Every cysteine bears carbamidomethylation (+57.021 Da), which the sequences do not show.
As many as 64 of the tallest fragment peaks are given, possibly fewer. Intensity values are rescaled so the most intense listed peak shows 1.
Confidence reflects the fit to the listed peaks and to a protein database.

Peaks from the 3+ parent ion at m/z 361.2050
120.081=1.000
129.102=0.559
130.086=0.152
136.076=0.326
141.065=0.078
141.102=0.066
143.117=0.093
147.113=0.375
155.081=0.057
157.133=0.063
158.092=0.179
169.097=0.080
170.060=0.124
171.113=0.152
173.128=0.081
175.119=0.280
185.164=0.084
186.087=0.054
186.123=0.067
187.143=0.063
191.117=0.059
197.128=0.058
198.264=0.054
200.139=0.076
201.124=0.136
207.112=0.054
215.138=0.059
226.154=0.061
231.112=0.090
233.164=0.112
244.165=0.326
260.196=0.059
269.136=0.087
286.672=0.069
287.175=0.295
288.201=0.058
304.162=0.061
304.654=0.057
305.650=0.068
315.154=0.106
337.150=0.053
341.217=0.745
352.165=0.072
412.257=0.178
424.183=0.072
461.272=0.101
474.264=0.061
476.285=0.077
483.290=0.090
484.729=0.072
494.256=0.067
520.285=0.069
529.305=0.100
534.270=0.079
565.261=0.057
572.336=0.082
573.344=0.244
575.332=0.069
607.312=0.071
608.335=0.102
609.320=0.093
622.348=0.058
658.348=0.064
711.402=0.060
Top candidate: NAGKEVAAPPK - confident, 99%
Precursor error: +0.4 ppm
Backbone bonds with an ion: 7 of 10
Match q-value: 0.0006
Precursor neutral mass: 1080.593 Da
Labelled peaks:
129.102	y1-H2O
130.086	y1-NH3
147.113	y1
158.092	a2
171.113	y3++
186.087	b2
226.154	y2-H2O
244.165	y2
341.217	y3
412.257	y4
483.290	y5
711.402	y7

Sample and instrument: The peptides result from digestion with trypsin. Fragmentation technique: HCD.